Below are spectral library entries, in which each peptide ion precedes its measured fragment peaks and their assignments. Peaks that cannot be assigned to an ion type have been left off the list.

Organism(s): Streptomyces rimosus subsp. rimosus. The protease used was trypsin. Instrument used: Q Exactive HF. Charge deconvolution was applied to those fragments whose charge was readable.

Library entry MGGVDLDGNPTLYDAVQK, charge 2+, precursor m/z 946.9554
<pre>
147.11:6 "y1"
189.07:9 "b2"
214.12:6 "int. GGV"
229.12:6 "int. DL"
246.09:31 "b3"
257.16:10 "y2-H2O"
258.15:13 "y2-NH3"
272.12:8 "int. GVD"
275.17:12 "y2"
317.16:33 "a4"
329.15:16 "int. GGVD"
345.16:9 "b4"
374.24:9 "y3"
442.17:9 "b5-H2O"
445.28:22 "y4"
460.19:18 "b5"
560.31:22 "y5"
590.28:10 "int. PTLYD"
661.32:9 "int. PTLYDA"
688.30:6 "b7"
723.37:33 "y6"
836.45:13 "y7"
842.34:8 "b9-NH3"
859.36:7 "b9"
937.50:7 "y8"
1017.53:5 "y9-NH3"
1034.55:100 "y9"
1148.60:10 "y10"
1205.62:31 "y11"
1320.65:38 "y12"
1433.73:13 "y13"
1548.76:21 "y14"
</pre>
ID confidence: near certain, 99%

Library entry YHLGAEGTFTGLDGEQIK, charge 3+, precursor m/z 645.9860
<pre>
136.08:20 "Imm-Y"
143.12:18 "int. LG-CO"
147.11:20 "y1"
159.08:10 "int. GT"
171.11:13 "int. LG"
201.12:27 "int. LD-CO"
229.12:24 "int. LD"
260.20:15 "y2"
273.14:10 "a2"
301.13:61 "b2"
315.13:13 "int. GEQ"
388.26:11 "y3"
414.21:30 "b3"
430.16:14 "int. DGEQ"
542.27:14 "b5"
545.28:12 "y10-H2O++"
574.32:63 "y5"
671.32:34 "b6"
689.35:100 "y6"
728.34:24 "b7"
802.43:30 "y7"
811.37:64 "b8-H2O"
829.38:47 "b8"
859.45:100 "y8"
958.45:14 "b9-H2O"
960.50:48 "y9"
976.46:27 "b9"
1107.57:12 "y10"
1134.53:17 "b11"
</pre>
ID confidence: near certain, 99%